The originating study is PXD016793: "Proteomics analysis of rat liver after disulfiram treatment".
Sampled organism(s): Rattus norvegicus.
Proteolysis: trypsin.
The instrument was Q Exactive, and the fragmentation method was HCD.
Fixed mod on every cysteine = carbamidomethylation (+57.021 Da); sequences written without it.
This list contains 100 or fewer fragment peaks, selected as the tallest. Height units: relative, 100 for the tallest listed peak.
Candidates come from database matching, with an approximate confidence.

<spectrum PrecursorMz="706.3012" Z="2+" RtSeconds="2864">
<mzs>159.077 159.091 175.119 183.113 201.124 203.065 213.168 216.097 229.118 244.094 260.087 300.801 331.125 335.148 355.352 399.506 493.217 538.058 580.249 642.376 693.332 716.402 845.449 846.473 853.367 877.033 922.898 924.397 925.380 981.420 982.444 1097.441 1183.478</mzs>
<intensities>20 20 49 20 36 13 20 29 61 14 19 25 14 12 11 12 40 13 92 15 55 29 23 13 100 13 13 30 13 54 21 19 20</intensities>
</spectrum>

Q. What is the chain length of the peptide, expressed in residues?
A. A total of 13 residues.

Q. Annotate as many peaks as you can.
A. 159.08 is int(GT), 175.12 is y1+, 201.12 is a2+, 203.07 is int(DS), 229.12 is b2+, 260.09 is int(SDG), 331.13 is int(SDGA), 335.15 is y2+, 493.22 is y4+, 580.25 is y5+, 693.33 is y6+, 853.37 is y7+, 924.40 is y8+, 981.42 is y9+, 1183.48 is y11+

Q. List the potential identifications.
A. LDSDGACLSGTCR
Posterior probability: 99%

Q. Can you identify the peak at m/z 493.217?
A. The identity of the m/z 493.217 peak is y4+: the last 4 residues (GTCR), charge 1+.

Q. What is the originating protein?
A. Stabilin 2 (Stab2, F1LZZ6), residues 806 to 818.

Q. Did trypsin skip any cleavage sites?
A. None.

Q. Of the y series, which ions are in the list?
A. y1, y2, y4, y5, y6, y7, y8, y9 and y11.